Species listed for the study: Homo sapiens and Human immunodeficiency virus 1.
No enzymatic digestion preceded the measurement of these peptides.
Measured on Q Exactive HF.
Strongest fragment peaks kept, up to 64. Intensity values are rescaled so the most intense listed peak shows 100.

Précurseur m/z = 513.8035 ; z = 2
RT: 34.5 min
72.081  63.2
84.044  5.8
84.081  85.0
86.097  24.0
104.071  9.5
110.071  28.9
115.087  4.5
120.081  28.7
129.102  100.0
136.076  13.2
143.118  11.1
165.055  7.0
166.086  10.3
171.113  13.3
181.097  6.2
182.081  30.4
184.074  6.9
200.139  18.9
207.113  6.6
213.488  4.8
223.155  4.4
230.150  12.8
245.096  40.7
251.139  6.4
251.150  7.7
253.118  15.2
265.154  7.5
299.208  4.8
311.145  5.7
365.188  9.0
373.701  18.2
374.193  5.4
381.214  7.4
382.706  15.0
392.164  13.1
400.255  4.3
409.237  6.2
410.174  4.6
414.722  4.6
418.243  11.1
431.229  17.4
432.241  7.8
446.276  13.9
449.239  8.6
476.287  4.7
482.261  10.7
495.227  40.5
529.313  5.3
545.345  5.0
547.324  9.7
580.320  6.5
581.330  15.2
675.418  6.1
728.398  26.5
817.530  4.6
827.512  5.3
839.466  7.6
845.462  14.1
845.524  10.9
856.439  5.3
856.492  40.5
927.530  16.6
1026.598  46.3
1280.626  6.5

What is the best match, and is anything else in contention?
- VAKFVTKAY [0.99]

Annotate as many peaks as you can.
| m/z | ion |
|---|---|
| 182.081 | y1 |
| 253.118 | y2 |
| 381.214 | y3 |
| 482.261 | y4 |
| 581.330 | y5 |
| 728.398 | y6 |
| 856.492 | y7 |
| 927.530 | y8 |
| 171.113 | b2 |
| 299.208 | b3 |
| 446.276 | b4 |
| 545.345 | b5 |
| 845.524 | b8 |
| 839.466 | y7-17 |
| 827.512 | b8-18 |
| 143.118 | a2 |
| 817.530 | a8 |
| 1026.598 | precursor |
| 400.255 | internal VTKA |
| 476.287 | internal KFVT |
| 72.081 | immonium V |
| 84.081 | immonium K-17 |
| 120.081 | immonium F |
| 136.076 | immonium Y |

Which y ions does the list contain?
y1, y2, y3, y4, y5, y6, y7 and y8.

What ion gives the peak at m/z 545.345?
The signal at m/z 545.345 corresponds to b5, namely the first 5 residues (VAKFV), charge 1+.

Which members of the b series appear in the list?
b2, b3, b4, b5 and b8.